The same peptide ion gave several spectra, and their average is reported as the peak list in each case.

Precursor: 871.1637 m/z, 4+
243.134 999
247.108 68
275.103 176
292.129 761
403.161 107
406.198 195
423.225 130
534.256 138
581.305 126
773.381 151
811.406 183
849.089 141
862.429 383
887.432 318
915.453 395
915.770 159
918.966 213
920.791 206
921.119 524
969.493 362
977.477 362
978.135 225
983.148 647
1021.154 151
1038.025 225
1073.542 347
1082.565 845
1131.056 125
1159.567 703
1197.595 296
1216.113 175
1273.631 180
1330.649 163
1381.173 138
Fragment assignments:
m/z 581.305: y5
m/z 1082.565: y10
m/z 1197.595: y11 +N[Deamidated]
m/z 862.429: y16 2+
m/z 918.966: y17 2+ +I
m/z 969.493: y18 2+ +T
m/z 1038.025: y19 2+ +H
m/z 1073.542: y20 2+ +A
m/z 1131.056: y21 2+ +D
m/z 1159.567: y22 2+ +G
m/z 773.381: y22 3+
m/z 1216.113: y23 2+ +I
m/z 1273.631: y24 2+ +N[Deamidated]
m/z 243.134: b2 +LE
m/z 406.198: b3 +Y
m/z 534.256: b4 +Q
m/z 292.129: int YQ
m/z 403.161: int WTN[Deamidated]
Potential peptides:
- LEYQWTN[Deamidated]N[Deamidated]IGDAHTIGTRPDN[Deamidated]GMLSLGVSYR (very high, 99%)
Mods: deamidation on N7, deamidation on N8 and deamidation on N21 | Molecular formula: C151H229N41O52S | Matched intensity: 61% | Bonds covered: 15 of 30 | Protein: Outer membrane protein A (ompA, P0A910) | Organism: Escherichia coli | Stretches of unproven order: L1-E2, W5-N7, G16-D20, G22-L26, G27-R31

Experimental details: The specimen is from Escherichia coli. Precursor fragmentation: HCD.